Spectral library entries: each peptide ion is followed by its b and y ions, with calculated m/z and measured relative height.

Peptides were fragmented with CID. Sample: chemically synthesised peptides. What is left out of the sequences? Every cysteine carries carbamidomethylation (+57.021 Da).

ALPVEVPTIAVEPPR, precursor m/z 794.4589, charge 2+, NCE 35
272.172 <1> y2,
282.181 <1> b3,
369.224 <10> y3,
381.250 <1> b4,
490.282 <1> y9²⁺,
498.267 <4> y4,
510.292 <3> b5,
539.816 <1> y10²⁺,
597.336 <2> y5,
604.338 <1> y11²⁺,
609.361 <18> b6,
653.872 <1> y12²⁺,
668.373 <7> y6,
702.398 <100> y13²⁺,
706.413 <1> b7,
758.940 <1> y14²⁺,
781.457 <1> y7,
807.461 <1> b8,
882.504 <1> y8,
920.545 <5> b9,
979.557 <48> y9,
991.582 <2> b10,
1078.625 <8> y10,
1090.651 <4> b11,
1207.668 <6> y11,
1219.693 <9> b12,
1306.737 <1> y12,
1316.746 <1> b13,
1403.789 <1> y13,
1413.799 <1> b14

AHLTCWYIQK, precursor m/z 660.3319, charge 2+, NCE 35
209.103 <37> b2,
275.171 <10> y2,
292.136 <2> b5²⁺,
322.187 <49> b3,
369.203 <7> y5²⁺,
385.176 <13> b6²⁺,
388.255 <15> y3,
423.235 <16> b4,
449.218 <7> y6²⁺,
466.708 <13> b7²⁺,
499.742 <8> y7²⁺,
523.250 <15> b8²⁺,
551.319 <38> y4,
556.284 <26> y8²⁺,
583.266 <16> b5,
737.398 <35> y5,
769.345 <24> b6,
897.429 <43> y6,
932.408 <26> b7,
998.476 <95> y7,
1045.492 <35> b8,
1111.560 <100> y8,
1173.551 <20> b9

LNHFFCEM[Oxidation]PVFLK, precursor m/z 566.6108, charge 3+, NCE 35
183.100 <1> b3²⁺,
204.136 <1> y3²⁺,
228.134 <1> b2,
260.197 <5> y2,
302.197 <10> y5²⁺,
330.169 <1> b5²⁺,
365.193 <4> b3,
375.715 <11> y6²⁺,
407.265 <11> y3,
410.184 <8> b6²⁺,
440.236 <7> y7²⁺,
474.705 <22> b7²⁺,
506.334 <3> y4,
512.262 <7> b4,
520.251 <22> y8²⁺,
548.223 <100> b8²⁺,
593.785 <7> y9²⁺,
596.749 <1> b9²⁺,
603.386 <98> y5,
646.284 <10> b10²⁺,
659.330 <16> b5,
667.320 <5> y10²⁺,
719.818 <12> b11²⁺,
735.849 <5> y11²⁺,
750.422 <20> y6,
776.360 <18> b12²⁺,
792.871 <4> y12²⁺,
819.361 <7> b6,
879.464 <13> y7,
948.403 <6> b7,
1039.495 <1> y8,
1095.439 <5> b8,
1291.560 <1> b10,
1333.632 <1> y10

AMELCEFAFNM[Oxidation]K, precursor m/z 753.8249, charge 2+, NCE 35
294.148 <11> y2,
332.127 <18> b3,
387.186 <1> y6²⁺,
408.191 <75> y3,
445.212 <15> b4,
531.723 <8> y8²⁺,
555.260 <87> y4,
588.265 <16> y9²⁺,
605.242 <15> b5,
626.297 <77> y5,
652.786 <34> y10²⁺,
718.306 <12> y11²⁺,
734.285 <28> b6,
773.365 <65> y6,
881.353 <41> b7,
902.408 <59> y7,
952.390 <65> b8,
1062.438 <100> y8,
1099.459 <81> b9,
1175.522 <43> y9,
1213.502 <11> b10,
1304.565 <18> y10,
1360.537 <12> b11

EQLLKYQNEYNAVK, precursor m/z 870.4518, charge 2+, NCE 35
246.181 <1> y2,
258.108 <3> b2,
317.218 <2> y3,
371.193 <11> b3,
419.209 <1> y7²⁺,
431.261 <6> y4,
483.238 <1> y8²⁺,
484.277 <5> b4,
509.272 <1> b8²⁺,
564.770 <2> y9²⁺,
573.793 <1> b9²⁺,
594.325 <13> y5,
612.372 <3> b5,
628.817 <11> y10²⁺,
655.325 <2> b10²⁺,
685.359 <14> y11²⁺,
712.346 <3> b11²⁺,
723.367 <6> y6,
741.901 <20> y12²⁺,
747.865 <14> b12²⁺,
775.435 <12> b6,
797.399 <17> b13²⁺,
805.930 <19> y13²⁺,
837.410 <27> y7,
903.493 <7> b7,
965.469 <28> y8,
1017.536 <2> b8,
1128.532 <100> y9,
1146.579 <6> b9,
1256.627 <44> y10,
1309.642 <5> b10,
1369.711 <16> y11,
1423.685 <3> b11,
1482.795 <6> y12,
1494.722 <3> b12,
1593.791 <7> b13

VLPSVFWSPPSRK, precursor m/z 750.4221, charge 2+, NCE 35
213.160 <1> b2,
303.214 <1> y2,
310.213 <1> b3,
336.195 <1> y6²⁺,
390.246 <1> y3,
397.245 <1> b4,
429.235 <1> y7²⁺,
487.299 <3> y4,
496.313 <2> b5,
502.769 <2> y8²⁺,
552.303 <1> y9²⁺,
584.352 <21> y5,
595.819 <3> y10²⁺,
643.381 <2> b6,
644.346 <100> y11²⁺,
671.383 <14> y6,
677.369 <2> b12²⁺,
700.888 <5> y12²⁺,
829.461 <3> b7,
857.463 <10> y7,
916.493 <2> b8,
1004.531 <13> y8,
1013.545 <1> b9,
1103.600 <2> y9,
1190.632 <1> y10,
1197.630 <1> b11,
1287.684 <6> y11,
1353.731 <1> b12,
1400.769 <1> y12

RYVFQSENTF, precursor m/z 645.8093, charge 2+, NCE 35
267.134 <7> y2,
320.172 <2> b2,
347.687 <1> b5²⁺,
381.177 <3> y3,
391.203 <3> b6²⁺,
419.240 <14> b3,
510.219 <2> y4,
512.746 <2> b8²⁺,
563.270 <100> b9²⁺,
566.309 <10> b4,
597.251 <14> y5,
694.367 <26> b5,
725.310 <6> y6,
781.399 <6> b6,
872.378 <10> y7,
910.442 <14> b7,
971.447 <2> y8,
1024.485 <15> b8,
1125.532 <6> b9,
1134.510 <1> y9

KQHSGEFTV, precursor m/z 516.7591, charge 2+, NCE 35
219.134 <13> y2,
241.130 <1> b4²⁺,
257.161 <3> b2,
269.640 <1> b5²⁺,
334.162 <2> b6²⁺,
366.202 <5> y3,
388.682 <1> y7²⁺,
394.220 <16> b3,
407.696 <12> b7²⁺,
452.712 <1> y8²⁺,
458.220 <100> b8²⁺,
481.252 <6> b4,
495.245 <1> y4,
538.273 <1> b5,
552.266 <1> y5,
639.298 <6> y6,
667.316 <13> b6,
776.357 <8> y7,
814.384 <21> b7,
904.416 <1> y8,
915.432 <6> b8

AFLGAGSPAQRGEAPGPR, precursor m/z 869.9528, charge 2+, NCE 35
272.172 <1> y2,
329.193 <1> y3,
332.197 <1> b3,
389.218 <2> b4,
426.246 <20> y4,
460.255 <1> b5,
484.257 <2> y9²⁺,
497.283 <70> y5,
517.277 <1> b6,
519.776 <2> y10²⁺,
557.294 <1> b12²⁺,
568.302 <14> y11²⁺,
604.309 <3> b7,
611.818 <6> y12²⁺,
621.815 <1> b13²⁺,
626.326 <3> y6,
640.329 <5> y13²⁺,
657.333 <1> b14²⁺,
675.847 <5> y14²⁺,
683.347 <21> y7,
701.362 <1> b8,
704.358 <8> y15²⁺,
705.860 <4> b15²⁺,
734.371 <2> b16²⁺,
760.900 <10> y16²⁺,
772.399 <1> b9,
782.897 <2> b17²⁺,
834.434 <7> y17²⁺,
839.448 <11> y8,
900.457 <1> b10,
967.507 <1> y9,
1038.544 <2> y10,
1056.558 <11> b11,
1113.580 <4> b12,
1135.597 <3> y11,
1222.629 <1> y12,
1242.623 <100> b13,
1279.650 <2> y13,
1313.660 <41> b14,
1350.687 <1> y14,
1407.709 <1> y15,
1410.712 <1> b15,
1467.734 <6> b16,
1520.793 <1> y16,
1564.787 <4> b17